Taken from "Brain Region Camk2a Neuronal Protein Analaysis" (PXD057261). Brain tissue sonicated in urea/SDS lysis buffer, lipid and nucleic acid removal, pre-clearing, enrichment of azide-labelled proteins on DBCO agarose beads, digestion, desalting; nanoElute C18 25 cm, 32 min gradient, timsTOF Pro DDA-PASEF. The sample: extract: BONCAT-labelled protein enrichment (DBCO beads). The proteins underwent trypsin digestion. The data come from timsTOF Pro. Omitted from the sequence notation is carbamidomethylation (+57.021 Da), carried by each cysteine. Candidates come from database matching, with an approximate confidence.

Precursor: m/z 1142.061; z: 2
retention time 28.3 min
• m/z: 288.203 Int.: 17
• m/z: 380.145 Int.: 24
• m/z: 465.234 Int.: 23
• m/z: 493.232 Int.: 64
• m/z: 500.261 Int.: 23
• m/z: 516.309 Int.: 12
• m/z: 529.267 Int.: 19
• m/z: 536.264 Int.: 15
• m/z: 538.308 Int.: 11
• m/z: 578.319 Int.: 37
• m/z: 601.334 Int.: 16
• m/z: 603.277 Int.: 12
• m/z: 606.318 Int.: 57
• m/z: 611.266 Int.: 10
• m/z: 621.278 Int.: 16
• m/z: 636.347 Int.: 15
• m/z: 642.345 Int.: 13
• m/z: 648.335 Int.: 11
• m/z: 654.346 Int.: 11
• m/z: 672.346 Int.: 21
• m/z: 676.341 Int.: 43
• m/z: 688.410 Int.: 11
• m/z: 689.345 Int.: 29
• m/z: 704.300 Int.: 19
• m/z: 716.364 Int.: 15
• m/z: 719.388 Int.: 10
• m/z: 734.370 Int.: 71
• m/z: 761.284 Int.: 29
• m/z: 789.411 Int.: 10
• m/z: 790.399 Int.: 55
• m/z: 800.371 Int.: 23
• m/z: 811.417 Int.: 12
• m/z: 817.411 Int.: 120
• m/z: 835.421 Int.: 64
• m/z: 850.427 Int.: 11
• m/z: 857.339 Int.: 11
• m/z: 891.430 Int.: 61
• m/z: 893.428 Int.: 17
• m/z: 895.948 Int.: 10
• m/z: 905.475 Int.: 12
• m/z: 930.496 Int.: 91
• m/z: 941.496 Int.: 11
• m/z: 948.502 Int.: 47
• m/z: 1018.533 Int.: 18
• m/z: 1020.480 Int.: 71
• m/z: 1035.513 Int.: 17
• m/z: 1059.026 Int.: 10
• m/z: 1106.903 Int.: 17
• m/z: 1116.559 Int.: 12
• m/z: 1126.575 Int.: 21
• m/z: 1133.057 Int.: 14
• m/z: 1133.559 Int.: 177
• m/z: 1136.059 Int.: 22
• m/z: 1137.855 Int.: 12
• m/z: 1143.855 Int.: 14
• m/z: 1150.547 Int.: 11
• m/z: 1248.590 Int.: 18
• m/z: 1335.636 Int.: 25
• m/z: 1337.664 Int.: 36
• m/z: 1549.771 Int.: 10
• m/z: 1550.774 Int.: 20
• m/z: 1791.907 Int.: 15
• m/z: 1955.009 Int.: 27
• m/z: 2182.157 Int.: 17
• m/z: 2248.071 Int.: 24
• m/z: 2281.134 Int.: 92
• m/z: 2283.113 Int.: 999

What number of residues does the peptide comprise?
The peptide is 19 residues long.

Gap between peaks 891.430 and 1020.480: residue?
Delta = 129.050; match: glutamate (E) (residue mass 129.043).

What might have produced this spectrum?
ISEYLQTISDLETNCLDLR
Estimated confidence: confident, 99%

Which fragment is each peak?
y2	288.203
y4	516.309
y5	676.341
y6	790.399
y7	891.430
y8	1020.480
y9	1133.559
y10	1248.590
y11	1335.636
y13	1549.771
y15++	895.948
b4	493.232
b5	606.318
b6	734.370
b7	835.421
b8	948.502
b10	1150.547
b6-H2O	716.364
b7-H2O	817.411
b8-H2O	930.496
a4	465.234
a5	578.319
precursor-H2O++	1133.057
precursor	2283.113
internal SEY	380.145

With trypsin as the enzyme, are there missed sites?
Zero missed sites.

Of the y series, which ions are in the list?
y2, y4, y5, y6, y7, y8, y9, y10, y11, y13 and y15.